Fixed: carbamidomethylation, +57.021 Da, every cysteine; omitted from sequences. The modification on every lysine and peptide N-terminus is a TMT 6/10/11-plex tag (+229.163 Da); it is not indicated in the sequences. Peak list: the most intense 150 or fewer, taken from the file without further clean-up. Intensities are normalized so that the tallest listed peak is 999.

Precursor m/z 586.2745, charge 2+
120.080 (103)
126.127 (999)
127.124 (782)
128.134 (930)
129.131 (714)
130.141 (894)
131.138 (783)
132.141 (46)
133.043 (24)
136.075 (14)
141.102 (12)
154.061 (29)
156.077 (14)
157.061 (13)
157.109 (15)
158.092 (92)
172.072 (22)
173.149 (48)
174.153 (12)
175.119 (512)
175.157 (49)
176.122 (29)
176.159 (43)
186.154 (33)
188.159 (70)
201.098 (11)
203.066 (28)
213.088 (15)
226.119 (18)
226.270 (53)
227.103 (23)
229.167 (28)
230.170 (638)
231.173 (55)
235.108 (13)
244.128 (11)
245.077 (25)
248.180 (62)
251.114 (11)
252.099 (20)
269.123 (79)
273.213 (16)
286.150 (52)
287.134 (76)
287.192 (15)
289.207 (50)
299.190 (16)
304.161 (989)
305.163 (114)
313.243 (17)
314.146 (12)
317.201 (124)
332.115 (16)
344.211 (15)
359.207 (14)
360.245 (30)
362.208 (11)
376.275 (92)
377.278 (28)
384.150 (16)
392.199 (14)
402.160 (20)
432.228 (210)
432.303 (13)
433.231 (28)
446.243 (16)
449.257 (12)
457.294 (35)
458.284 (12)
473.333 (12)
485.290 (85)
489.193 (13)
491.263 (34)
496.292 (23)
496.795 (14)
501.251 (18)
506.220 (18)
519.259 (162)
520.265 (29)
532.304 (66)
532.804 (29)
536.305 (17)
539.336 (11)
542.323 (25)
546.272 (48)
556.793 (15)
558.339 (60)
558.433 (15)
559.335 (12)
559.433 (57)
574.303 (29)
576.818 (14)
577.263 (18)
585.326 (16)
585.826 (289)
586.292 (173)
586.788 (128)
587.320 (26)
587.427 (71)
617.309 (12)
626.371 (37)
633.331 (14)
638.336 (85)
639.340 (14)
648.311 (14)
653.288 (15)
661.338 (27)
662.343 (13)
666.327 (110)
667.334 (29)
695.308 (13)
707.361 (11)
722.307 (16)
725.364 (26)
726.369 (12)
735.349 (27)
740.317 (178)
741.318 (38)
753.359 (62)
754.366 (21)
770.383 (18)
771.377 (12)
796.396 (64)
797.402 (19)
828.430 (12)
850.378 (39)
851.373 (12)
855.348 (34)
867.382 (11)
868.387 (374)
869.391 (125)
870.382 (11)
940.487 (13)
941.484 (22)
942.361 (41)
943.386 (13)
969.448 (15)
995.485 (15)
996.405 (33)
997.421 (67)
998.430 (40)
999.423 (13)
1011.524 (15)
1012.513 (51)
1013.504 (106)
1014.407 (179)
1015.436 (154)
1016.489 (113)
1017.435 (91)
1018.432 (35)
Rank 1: SN[+0.9840]SFSDER, 0.99
Modified residues: deamidation on N2; Monoisotopic mass: 1170.5356 Da; Mass error: -1.0 ppm; Matched intensity: 74%; Cleavages seen: 7 of 7; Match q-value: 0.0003
Ions assigned:
175.12 → y1
304.16 → y2
506.22 → y4
653.29 → y5
740.32 → y6
855.35 → y7
317.20 → b1
432.23 → b2
519.26 → b3
666.33 → b4
753.36 → b5
868.39 → b6
997.42 → b7
157.11 → y1-H2O
158.09 → y1-NH3
286.15 → y2-H2O
287.13 → y2-NH3
402.16 → y3-NH3
489.19 → y4-NH3
722.31 → y6-H2O
501.25 → b3-H2O
648.31 → b4-H2O
735.35 → b5-H2O
850.38 → b6-H2O
289.21 → a1
491.26 → a3
638.34 → a4
725.36 → a5
577.26 → prec-H2O^2
203.07 → internal N[+0.9840]S
235.11 → internal SF
245.08 → internal DE
120.08 → Imm-F
230.17 → intact tag
126.13 → tag reporter
127.12 → tag reporter
128.13 → tag reporter
129.13 → tag reporter
130.14 → tag reporter
131.14 → tag reporter
132.14 → tag reporter M+1
176.12 → y1 M+1
231.17 → intact tag M+1
305.16 → y2 M+1
433.23 → b2 M+1
520.27 → b3 M+1
639.34 → a4 M+1
667.33 → b4 M+1
726.37 → a5 M+1
741.32 → y6 M+1
754.37 → b5 M+1
869.39 → b6 M+1
998.43 → b7 M+1

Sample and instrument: Species sampled: Homo sapiens. The enzyme used for digestion was trypsin. The measurements used Orbitrap Fusion as the mass spectrometer and HCD for fragmentation.